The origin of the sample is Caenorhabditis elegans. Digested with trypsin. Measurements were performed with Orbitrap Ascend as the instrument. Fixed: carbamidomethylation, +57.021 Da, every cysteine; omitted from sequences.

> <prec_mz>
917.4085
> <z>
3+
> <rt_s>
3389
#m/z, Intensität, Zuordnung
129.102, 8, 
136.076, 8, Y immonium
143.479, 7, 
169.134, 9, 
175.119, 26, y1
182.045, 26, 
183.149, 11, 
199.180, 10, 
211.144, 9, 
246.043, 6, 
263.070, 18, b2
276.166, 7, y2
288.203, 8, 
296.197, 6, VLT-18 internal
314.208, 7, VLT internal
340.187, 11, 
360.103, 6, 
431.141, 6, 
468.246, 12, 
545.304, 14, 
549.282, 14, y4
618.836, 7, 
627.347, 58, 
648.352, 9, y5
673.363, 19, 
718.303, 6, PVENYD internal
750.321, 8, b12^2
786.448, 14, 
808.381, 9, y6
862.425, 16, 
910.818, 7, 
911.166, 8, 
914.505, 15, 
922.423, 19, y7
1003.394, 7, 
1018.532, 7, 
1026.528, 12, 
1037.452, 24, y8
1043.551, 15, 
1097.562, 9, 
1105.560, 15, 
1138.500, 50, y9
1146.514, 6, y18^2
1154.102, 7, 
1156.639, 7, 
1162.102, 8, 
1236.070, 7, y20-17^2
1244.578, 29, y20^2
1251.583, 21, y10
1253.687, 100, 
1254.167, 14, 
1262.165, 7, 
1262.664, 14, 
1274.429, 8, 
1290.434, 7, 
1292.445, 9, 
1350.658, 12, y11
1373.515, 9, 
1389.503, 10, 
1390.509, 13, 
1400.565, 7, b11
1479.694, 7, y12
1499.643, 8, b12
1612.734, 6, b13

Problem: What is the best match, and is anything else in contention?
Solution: DM(+15.99)PVENYDKYEVLTDNCVCITR
Assignment confidence: 99%